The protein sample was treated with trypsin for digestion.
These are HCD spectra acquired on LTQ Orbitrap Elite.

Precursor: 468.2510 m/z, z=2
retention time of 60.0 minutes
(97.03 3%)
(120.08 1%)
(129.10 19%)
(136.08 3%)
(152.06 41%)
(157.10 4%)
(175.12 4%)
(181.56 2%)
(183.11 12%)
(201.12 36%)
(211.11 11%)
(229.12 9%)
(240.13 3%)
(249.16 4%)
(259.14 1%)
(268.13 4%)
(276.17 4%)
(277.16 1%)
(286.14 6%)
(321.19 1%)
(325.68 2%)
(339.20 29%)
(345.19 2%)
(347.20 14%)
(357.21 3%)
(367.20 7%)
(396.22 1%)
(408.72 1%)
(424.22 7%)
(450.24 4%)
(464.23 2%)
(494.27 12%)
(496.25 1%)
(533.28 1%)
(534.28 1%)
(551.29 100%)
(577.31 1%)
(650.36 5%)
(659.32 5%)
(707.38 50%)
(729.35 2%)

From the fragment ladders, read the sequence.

The precursor at m/z 468.2510, charge 2+, has a neutral mass of 934.487 Da.

y series from the C-terminal end, starting value H2O + H+ (19.018):
y1 175.12: +156.10 = R
y2 276.17: +101.05 = T
y3 347.20: +71.03 = A
y4 494.27: +147.07 = F
y5 551.29: +57.02 = G
y6 650.36: +99.07 = V
y7 707.38: +57.02 = G
Last y ion to whole peptide (MH+): 228.11 = possibly D + L/I, or E + V (order not shown)

b ions in order from the N-terminus, measured from a proton (1.007):
b2 229.12: +228.11 = possibly D + L/I, or E + V, or M + P (order not shown)
b3 286.14: +57.02 = G

Sequence with mass gaps: <228.11>GVGFATR.

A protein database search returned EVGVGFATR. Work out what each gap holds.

- EV: calculated 228.111, observed 228.11
Calculated mass 934.487 Da; observed 934.487 Da.

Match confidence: high, 99%
Annotation: {"120.08": "imm(F)", "129.10": "internal VG-CO", "157.10": "internal VG", "175.12": "y(1)+", "201.12": "a(2)+", "211.11": "b(2)-H2O+", "229.12": "b(2)+", "259.14": "y(2)-NH3+", "268.13": "b(3)-H2O+", "276.17": "y(2)+", "286.14": "b(3)+", "325.68": "y(6)++", "345.19": "y(7)-H2O++", "347.20": "y(3)+", "367.20": "b(4)-H2O+", "424.22": "b(5)-H2O+", "494.27": "y(4)+", "533.28": "y(5)-H2O+", "551.29": "y(5)+", "650.36": "y(6)+", "707.38": "y(7)+"}